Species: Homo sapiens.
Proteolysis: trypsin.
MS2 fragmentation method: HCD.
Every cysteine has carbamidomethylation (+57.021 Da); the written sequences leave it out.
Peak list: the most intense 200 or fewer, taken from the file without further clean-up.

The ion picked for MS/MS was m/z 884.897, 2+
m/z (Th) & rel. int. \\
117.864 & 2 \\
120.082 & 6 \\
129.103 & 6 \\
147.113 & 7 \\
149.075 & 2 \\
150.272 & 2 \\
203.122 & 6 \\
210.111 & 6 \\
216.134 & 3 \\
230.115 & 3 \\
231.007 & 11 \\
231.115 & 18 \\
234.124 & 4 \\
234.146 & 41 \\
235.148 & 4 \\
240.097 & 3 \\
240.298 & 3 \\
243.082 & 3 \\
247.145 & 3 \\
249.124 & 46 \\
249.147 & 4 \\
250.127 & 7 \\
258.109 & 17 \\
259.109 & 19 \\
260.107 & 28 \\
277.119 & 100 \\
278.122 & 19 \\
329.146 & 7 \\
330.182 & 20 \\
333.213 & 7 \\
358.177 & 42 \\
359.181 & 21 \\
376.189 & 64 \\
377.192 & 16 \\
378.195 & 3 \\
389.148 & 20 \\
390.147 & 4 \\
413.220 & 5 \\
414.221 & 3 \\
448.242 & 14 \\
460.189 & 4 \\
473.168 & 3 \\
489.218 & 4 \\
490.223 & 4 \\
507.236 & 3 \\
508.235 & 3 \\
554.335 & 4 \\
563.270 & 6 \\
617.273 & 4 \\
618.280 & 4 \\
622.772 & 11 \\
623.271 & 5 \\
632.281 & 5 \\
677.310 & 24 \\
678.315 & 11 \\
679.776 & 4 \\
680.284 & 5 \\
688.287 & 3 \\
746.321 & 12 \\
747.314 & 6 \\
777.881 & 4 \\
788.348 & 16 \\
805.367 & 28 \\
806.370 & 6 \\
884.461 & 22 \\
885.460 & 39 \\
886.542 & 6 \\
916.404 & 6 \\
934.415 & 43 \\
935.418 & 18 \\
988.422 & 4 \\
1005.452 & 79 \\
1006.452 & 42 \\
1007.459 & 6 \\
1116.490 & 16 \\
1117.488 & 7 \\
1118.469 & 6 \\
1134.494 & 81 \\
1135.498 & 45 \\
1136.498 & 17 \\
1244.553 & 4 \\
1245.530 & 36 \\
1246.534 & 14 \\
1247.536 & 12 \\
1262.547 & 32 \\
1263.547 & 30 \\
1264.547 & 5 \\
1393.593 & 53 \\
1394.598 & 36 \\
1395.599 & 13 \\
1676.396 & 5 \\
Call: EFVMQEAQ[Deamidated]QNDDVSK, probability 0.99
Calculated mass: 1767.7621 Da
Share of listed intensity explained: 87%
Protein: Serine/threonine-protein phosphatase 4 regulatory subunit 3A (PPP4R3A, Q6IN85)
Protein positions: 398-412
Species: Homo sapiens
Precursor neutral mass: 1767.779 Da
Order taken from the database: E1-F2
Fragment assignments: imm. F at 120.082, y1-H2O+ at 129.103, y1+ at 147.113, int. VM-CO at 203.122, y2-H2O+ at 216.134, int. QE-CO at 230.115, int. VM at 231.115, y2+ at 234.146, y2+ 13C at 235.148, int. QE-H2O at 240.097, int. FV at 247.145, a2+ at 249.124, a2+ 13C at 250.127, int. QE at 258.109, b2-H2O+ at 259.109, int. MQ at 260.107, b2+ at 277.119, b2+ 13C at 278.122, int. QEA at 329.146, y3+ at 333.213, b3-H2O+ at 358.177, b3-H2O+ 13C at 359.181, b3+ at 376.189, b3+ 13C at 377.192, b3+ 13C2 at 378.195, int. MQE at 389.148, y4+ at 448.242, int. MQEA at 460.189, b4-H2O+ at 489.218, y5+ at 563.270, b5-H2O+ at 617.273, y11-H2O++ at 622.772, y11-H2O++ 13C at 623.271, y6+ at 677.310, y6+ 13C at 678.315, b6-H2O+ at 746.321, y7-NH3+ at 788.348, y7+ at 805.367, y7+ 13C at 806.370, y8-H2O+ at 916.404, y8+ at 934.415, y8+ 13C at 935.418, y9-NH3+ at 988.422, y9+ at 1005.452, y9+ 13C at 1006.452, y9+ 13C2 at 1007.459, y10-H2O+ at 1116.490, y10-H2O+ 13C at 1117.488, y10+ at 1134.494, y10+ 13C at 1135.498, y10+ 13C2 at 1136.498, y11-H2O+ at 1244.553, y11-NH3+ at 1245.530, y11-NH3+ 13C at 1246.534, y11-NH3+ 13C2 at 1247.536, y11+ at 1262.547, y11+ 13C at 1263.547, y11+ 13C2 at 1264.547, y12+ at 1393.593, y12+ 13C at 1394.598, y12+ 13C2 at 1395.599